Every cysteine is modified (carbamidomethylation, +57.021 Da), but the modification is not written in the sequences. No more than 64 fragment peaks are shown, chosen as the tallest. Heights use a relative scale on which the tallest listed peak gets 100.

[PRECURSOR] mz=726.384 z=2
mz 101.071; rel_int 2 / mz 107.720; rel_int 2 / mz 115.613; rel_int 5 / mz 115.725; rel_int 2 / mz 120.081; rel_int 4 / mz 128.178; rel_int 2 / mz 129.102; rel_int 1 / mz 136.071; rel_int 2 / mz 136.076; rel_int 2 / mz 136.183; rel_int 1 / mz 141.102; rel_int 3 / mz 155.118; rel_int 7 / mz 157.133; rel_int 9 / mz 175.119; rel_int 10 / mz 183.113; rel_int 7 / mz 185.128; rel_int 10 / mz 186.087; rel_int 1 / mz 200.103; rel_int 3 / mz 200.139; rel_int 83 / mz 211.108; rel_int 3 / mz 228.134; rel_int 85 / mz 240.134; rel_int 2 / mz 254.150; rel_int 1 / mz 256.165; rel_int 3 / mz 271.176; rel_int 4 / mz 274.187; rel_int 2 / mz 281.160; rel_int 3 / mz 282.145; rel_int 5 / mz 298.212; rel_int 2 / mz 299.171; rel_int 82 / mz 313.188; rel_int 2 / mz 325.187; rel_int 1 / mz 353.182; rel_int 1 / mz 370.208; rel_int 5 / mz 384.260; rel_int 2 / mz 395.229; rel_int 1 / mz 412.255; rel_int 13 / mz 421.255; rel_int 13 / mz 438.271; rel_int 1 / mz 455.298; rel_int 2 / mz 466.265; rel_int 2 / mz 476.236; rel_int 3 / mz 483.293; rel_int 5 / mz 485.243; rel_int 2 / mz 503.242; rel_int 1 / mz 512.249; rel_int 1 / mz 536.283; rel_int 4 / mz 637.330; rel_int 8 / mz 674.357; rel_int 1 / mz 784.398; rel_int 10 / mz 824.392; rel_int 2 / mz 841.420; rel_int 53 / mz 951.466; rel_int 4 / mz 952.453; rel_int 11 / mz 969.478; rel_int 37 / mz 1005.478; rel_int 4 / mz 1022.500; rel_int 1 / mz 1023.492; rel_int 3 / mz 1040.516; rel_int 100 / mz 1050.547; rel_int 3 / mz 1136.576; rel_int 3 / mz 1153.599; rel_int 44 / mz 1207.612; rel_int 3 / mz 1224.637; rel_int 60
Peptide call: NIAIAQGFTDFVR (0.99)
Intensity explained: 93%
Bonds covered: 11 of 12
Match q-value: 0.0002
Neutral mass: 1450.753 Da
Order taken from the database: N1-I2
Peak assignments:
mz,ion
101.071,imm Q
120.081,imm F
157.133,int(IA-CO)
175.119,y1
185.128,int(IA)
186.087,int(QG)
200.103,int(AQ)
200.139,a2
211.108,b2-NH3
228.134,b2
256.165,int(AIA)
271.176,a3
274.187,y2
281.160,b3-H2O
282.145,b3-NH3
298.212,int(IAI)
299.171,b3
313.188,int(IAQ)
370.208,int(IAQG)
384.260,a4
395.229,b4-NH3
412.255,b4
421.255,y3
455.298,a5
466.265,b5-NH3
476.236,y8-H2O++
483.293,b5
485.243,y8++
512.249,y9-NH3++
536.283,y4
637.330,y5
784.398,y6
824.392,y7-NH3
841.420,y7
951.466,y8-H2O
952.453,y8-NH3
969.478,y8
1022.500,y9-H2O
1023.492,y9-NH3
1040.516,y9
1136.576,y10-NH3
1153.599,y10
1207.612,y11-NH3
1224.637,y11

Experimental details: Digest: trypsin. Run on Orbitrap Exploris 480, fragmented with HCD.